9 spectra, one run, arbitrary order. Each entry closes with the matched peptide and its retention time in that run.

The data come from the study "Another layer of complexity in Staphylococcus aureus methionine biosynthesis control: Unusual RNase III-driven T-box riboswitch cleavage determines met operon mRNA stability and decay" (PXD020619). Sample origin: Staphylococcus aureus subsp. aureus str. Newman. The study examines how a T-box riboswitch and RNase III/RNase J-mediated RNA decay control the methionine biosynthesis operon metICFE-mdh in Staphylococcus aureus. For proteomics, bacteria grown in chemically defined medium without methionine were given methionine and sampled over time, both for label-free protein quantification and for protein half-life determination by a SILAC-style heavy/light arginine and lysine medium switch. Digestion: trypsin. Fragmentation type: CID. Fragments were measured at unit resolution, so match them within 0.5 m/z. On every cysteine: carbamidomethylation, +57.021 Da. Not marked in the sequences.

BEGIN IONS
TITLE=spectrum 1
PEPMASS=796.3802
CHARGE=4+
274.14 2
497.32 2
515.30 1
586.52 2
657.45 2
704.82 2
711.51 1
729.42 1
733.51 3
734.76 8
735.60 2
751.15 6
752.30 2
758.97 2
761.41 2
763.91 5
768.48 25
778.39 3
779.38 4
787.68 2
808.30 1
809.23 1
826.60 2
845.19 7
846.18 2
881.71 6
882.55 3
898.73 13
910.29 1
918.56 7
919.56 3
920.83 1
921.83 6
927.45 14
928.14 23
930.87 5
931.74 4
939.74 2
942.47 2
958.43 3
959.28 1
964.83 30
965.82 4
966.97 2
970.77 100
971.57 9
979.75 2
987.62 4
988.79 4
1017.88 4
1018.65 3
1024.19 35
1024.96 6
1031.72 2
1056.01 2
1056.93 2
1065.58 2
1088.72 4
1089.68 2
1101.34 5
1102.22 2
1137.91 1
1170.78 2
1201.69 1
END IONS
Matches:
* ICESCGTTYHLVFNPPK[Label:13C(6)15N(2)]VEGICDIDGGK[Label:13C(6)15N(2)] | almost certain, 99%
Peak labels:
- y(9), 942.47
- y(14)++, 751.15
- y(18)++, 987.62
- y(24)+++, 898.73
- y(25)+++, 927.45
- y(26)+++, 970.77
- y(27)+++, 1024.19
- b(2), 274.14
- y(26)-H2O+++ or y(26)-NH3+++, 964.83
Recorded at 99.2 min

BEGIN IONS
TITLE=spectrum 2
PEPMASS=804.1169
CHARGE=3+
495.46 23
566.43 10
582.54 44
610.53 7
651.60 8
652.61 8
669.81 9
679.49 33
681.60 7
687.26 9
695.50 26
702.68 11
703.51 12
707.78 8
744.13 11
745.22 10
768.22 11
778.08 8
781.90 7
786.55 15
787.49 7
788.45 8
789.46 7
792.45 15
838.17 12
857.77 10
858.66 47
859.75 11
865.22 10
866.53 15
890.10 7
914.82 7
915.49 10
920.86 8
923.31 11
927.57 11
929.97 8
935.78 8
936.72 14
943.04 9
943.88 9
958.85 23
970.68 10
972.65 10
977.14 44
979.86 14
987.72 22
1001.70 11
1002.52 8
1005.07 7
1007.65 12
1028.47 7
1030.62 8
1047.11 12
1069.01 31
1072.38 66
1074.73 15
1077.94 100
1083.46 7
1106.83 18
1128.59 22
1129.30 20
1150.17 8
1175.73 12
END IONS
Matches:
* AGQPVLLGTVAVETSEYISNLLK[Label:13C(6)15N(2)] | almost certain, 99%
Peak labels:
- y(4), 495.46
- y(5), 582.54
- y(6), 695.50
- y(7), 858.66
- y(8), 987.72
- y(9), 1074.73
- y(10), 1175.73
- y(12)++, 702.68
- y(15)++, 838.17
- y(16)++, 866.53
- y(17)++, 923.31
- y(18)++, 979.86
- y(20)++, 1077.94
- b(6), 566.43
- b(7), 679.49
- b(10), 936.72
- b(11), 1007.65
- b(12), 1106.83
- b(19)++, 958.85
- b(21)++, 1072.38
- b(15)-H2O++, 703.51
- b(16)-H2O++, 768.22
- y(8)-NH3 or y(18)-H2O++, 970.68
- y(7) isotope, 859.75
Recorded at 152.8 min

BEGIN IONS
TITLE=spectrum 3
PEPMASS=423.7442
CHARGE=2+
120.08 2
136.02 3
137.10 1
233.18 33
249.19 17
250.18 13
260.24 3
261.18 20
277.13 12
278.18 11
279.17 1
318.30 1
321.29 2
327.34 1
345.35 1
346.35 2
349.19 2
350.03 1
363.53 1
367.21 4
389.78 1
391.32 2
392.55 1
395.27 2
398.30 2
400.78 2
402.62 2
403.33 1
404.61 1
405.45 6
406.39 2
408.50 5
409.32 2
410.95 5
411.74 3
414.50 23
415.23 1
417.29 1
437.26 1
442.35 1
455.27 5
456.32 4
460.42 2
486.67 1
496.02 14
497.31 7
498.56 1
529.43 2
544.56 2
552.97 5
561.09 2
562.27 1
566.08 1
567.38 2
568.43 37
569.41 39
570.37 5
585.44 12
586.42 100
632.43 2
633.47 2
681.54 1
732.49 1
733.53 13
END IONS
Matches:
* LFGSVSTK[Label:13C(6)15N(2)] | highly likely, 90%
Peak labels:
- y(6), 586.42
- y(7), 733.53
- y(7)++, 367.21
- b(2), 261.18
- b(4), 405.45
- y(6)-NH3, 569.41
- a(2), 233.18
- precursor-H2O++, 414.50
- b(4) isotope, 406.39
- y(6)-NH3 isotope, 570.37
Recorded at 40.1 min

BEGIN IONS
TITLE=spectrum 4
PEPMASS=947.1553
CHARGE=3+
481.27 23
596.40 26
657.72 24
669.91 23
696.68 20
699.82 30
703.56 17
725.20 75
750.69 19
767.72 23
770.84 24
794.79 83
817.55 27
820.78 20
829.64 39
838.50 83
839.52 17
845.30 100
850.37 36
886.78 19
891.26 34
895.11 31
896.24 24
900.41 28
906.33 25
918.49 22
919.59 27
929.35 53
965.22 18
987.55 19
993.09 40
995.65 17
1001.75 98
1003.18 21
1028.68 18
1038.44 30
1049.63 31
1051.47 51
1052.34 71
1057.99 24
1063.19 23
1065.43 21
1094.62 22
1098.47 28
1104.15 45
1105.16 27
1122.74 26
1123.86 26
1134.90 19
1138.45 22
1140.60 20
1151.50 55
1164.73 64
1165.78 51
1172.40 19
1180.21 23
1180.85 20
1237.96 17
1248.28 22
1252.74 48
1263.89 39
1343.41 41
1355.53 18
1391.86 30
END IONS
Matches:
* LAYLDSTATSQTPVQVLNVLEDYYK[Label:13C(6)15N(2)] | almost certain, 99%
Peak labels:
- y(3), 481.27
- y(4), 596.40
- y(6), 838.50
- y(8), 1051.47
- y(9), 1164.73
- y(10), 1263.89
- y(11), 1391.86
- y(11)++, 696.68
- y(13)++, 794.79
- y(14)++, 845.30
- y(17)++, 1003.18
- y(18)++, 1038.44
- b(11), 1151.50
- b(12), 1252.74
- b(17)++, 895.11
- b(19)++, 1001.75
- b(21)++, 1122.74
- b(22)++, 1180.21
- b(24)++, 1343.41
- b(8)-H2O, 817.55
- b(9)-H2O, 918.49
- b(16)-H2O++, 829.64
- b(14)++ or y(5), 725.20
- y(6) isotope, 839.52
- y(9) isotope, 1165.78
Recorded at 142.5 min

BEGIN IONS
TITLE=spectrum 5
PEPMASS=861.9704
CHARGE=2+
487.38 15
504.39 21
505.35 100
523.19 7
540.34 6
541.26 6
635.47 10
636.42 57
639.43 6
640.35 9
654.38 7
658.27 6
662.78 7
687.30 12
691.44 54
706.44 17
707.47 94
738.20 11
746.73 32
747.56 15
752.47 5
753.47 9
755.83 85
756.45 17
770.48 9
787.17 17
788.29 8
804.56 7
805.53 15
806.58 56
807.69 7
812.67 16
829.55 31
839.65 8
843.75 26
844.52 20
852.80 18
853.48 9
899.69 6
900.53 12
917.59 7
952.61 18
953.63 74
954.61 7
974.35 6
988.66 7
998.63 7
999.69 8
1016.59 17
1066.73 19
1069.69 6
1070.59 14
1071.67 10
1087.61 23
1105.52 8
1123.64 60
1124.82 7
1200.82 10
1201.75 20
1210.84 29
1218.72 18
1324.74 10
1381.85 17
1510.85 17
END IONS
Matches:
* VIEGNSGLFVAMPSK[Label:13C(6)15N(2)]R[Label:13C(6)15N(4)] | almost certain, 99%
Peak labels:
- y(4), 505.35
- y(5), 636.42
- y(6), 707.47
- y(7), 806.58
- y(8), 953.63
- y(9), 1066.73
- y(10), 1123.64
- y(11), 1210.84
- y(12), 1324.74
- y(13), 1381.85
- y(13)++, 691.44
- y(14), 1510.85
- y(14)++, 755.83
- y(15)++, 812.67
- b(8), 770.48
- b(9), 917.59
- b(10), 1016.59
- b(11), 1087.61
- b(12), 1218.72
- y(4)-H2O, 487.38
- b(7)-H2O, 639.43
- b(7)-NH3, 640.35
- b(8)-H2O, 752.47
- b(8)-NH3, 753.47
- b(9)-NH3, 900.53
- b(10)-H2O, 998.63
- b(10)-NH3, 999.69
- b(11)-H2O, 1069.69
- b(11)-NH3, 1070.59
- b(12)-NH3, 1201.75
- a(10), 988.66
- y(7) isotope, 807.69
- y(8) isotope, 954.61
- b(11)-NH3 isotope, 1071.67
- y(10) isotope, 1124.82
Recorded at 68.2 min

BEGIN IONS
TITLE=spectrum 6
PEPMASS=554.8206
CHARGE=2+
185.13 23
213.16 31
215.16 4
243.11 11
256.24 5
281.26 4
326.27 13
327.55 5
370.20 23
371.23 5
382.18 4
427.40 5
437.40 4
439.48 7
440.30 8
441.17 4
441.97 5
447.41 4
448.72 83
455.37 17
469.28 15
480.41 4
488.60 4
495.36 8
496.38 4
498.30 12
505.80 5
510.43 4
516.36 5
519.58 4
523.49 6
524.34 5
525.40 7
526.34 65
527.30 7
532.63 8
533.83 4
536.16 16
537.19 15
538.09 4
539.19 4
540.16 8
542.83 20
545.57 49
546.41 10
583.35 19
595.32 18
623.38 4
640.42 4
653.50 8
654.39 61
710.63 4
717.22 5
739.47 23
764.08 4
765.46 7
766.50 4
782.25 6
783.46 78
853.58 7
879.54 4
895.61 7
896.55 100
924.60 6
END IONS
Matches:
* LVIEQGVNAR[Label:13C(6)15N(4)] | almost certain, 99%
Peak labels:
- y(1), 185.13
- y(2), 256.24
- y(3), 370.20
- y(4), 469.28
- y(5), 526.34
- y(6), 654.39
- y(7), 783.46
- y(8), 896.55
- y(8)++, 448.72
- y(9)++, 498.30
- b(2), 213.16
- b(3), 326.27
- b(4), 455.37
- b(5), 583.35
- b(6), 640.42
- b(7), 739.47
- b(8), 853.58
- b(9), 924.60
- y(7)-H2O, 765.46
- y(8)-NH3, 879.54
- b(4)-H2O, 437.40
- b(6)-NH3, 623.38
- a(4), 427.40
- precursor-H2O++, 545.57
- y(3) isotope, 371.23
- y(5) isotope, 527.30
Recorded at 46.9 min

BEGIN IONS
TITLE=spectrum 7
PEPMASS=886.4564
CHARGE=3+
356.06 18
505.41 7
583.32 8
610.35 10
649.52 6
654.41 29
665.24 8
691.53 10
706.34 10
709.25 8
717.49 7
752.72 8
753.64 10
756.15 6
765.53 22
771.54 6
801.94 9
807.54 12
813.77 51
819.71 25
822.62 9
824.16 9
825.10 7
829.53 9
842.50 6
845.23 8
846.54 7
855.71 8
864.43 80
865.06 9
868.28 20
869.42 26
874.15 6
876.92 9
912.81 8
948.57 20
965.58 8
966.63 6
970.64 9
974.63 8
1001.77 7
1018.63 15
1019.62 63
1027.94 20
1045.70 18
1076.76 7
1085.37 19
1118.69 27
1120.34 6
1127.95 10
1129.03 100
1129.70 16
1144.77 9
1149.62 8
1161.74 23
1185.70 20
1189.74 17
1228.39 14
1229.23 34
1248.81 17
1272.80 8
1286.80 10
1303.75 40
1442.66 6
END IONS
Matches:
* LSSISDDDSVNLNK[Label:13C(6)15N(2)]PVTFANAYLR[Label:13C(6)15N(4)] | almost certain, 99%
Peak labels:
- y(6), 717.49
- y(7), 864.43
- y(8), 965.58
- y(10), 1161.74
- y(11)++, 649.52
- y(12)++, 706.34
- y(15)++, 869.42
- y(17)++, 970.64
- y(18)++, 1027.94
- y(20)++, 1129.03
- y(21)++, 1185.70
- y(22)++, 1229.23
- y(23)++, 1272.80
- b(10), 1019.62
- y(7)-H2O, 846.54
- y(8)-NH3, 948.57
- y(10)-NH3, 1144.77
- y(19)-H2O++, 1076.76
- y(20)-H2O++, 1120.34
- b(23)-H2O++, 1228.39
- y(8) isotope, 966.63
Recorded at 107.5 min

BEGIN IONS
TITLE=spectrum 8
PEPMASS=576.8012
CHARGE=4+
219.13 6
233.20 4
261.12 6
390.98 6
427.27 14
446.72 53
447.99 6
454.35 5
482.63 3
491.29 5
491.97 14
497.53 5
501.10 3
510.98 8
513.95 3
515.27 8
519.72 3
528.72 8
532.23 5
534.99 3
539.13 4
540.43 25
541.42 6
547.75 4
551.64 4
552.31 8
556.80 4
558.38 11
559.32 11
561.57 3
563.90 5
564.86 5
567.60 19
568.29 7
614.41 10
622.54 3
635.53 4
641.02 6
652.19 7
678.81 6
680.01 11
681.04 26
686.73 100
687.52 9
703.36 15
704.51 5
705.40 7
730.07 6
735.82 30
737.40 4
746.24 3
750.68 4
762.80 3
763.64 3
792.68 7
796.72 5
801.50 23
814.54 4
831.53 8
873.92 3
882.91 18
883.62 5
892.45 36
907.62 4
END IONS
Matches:
* VFHR[Label:13C(6)15N(4)]DDDTK[Label:13C(6)15N(2)]LIDQYLTNGK[Label:13C(6)15N(2)] | almost certain, 99%
Peak labels:
- y(4), 427.27
- y(5), 540.43
- y(6), 703.36
- y(7), 831.53
- y(12)++, 705.40
- y(17)+++, 686.73
- y(18)+++, 735.82
- b(11)++, 680.01
- b(12)+++, 491.97
- b(13)++, 801.50
- b(14)++, 882.91
- b(10)-H2O++, 614.41
- y(5) isotope, 541.42
- y(6) isotope, 704.51
Recorded at 78.7 min

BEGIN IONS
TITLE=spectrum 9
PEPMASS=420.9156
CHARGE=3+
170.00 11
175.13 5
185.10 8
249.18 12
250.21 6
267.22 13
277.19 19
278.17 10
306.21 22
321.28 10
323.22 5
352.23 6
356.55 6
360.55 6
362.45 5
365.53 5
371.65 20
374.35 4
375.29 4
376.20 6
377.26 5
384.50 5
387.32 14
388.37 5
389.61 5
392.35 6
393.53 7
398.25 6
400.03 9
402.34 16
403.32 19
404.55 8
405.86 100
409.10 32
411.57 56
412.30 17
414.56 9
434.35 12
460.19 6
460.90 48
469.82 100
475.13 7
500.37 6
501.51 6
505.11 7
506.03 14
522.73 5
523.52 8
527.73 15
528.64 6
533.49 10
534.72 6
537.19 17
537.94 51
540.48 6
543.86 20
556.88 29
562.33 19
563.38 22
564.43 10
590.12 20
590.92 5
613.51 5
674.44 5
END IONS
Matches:
* WK[Label:13C(6)15N(2)]EFEVIK[Label:13C(6)15N(2)]R[Label:13C(6)15N(4)] | almost certain, 98%
Peak labels:
- y(1), 185.10
- y(2), 321.28
- y(3), 434.35
- y(4), 533.49
- y(4)++, 267.22
- y(7)++, 469.82
- y(8)++, 537.94
- b(2), 323.22
- b(6)++, 414.56
- y(7)-H2O++, 460.90
- b(2)-NH3, 306.21
Recorded at 50.2 min